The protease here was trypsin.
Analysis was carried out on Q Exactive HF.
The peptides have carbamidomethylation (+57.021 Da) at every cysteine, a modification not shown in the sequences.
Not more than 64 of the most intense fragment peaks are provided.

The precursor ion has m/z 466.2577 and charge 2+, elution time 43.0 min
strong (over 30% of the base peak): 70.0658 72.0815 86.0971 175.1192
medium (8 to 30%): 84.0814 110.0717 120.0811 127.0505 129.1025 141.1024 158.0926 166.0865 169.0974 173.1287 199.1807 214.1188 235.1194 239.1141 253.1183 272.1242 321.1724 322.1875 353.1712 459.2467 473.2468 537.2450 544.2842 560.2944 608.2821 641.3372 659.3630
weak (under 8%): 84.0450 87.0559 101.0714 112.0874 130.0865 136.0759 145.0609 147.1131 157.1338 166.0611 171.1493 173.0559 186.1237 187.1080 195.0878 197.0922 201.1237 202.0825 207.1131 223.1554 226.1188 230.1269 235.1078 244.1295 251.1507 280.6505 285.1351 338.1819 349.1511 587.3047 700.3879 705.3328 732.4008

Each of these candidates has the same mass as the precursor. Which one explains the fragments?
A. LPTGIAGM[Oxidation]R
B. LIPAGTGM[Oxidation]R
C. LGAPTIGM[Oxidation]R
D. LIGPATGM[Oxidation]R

Answer B: LIPAGTGM[Oxidation]R. Matched fragment ions of the b and y series: 1 for A, 5 for B, 1 for C and 3 for D.

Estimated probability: 0.90
Assigned peaks:
70.0658  imm P
86.0971  imm L/I
112.0874  imm R-NH3
158.0926  y1-NH3
175.1192  y1
199.1807  a2
226.1188  internal-PAG
321.1724  y7-CH4SO^2
353.1712  y7^2
473.2468  y5-CH4SO
537.2450  y5
544.2842  y6-CH4SO
608.2821  y6
641.3372  y7-CH4SO
705.3328  y7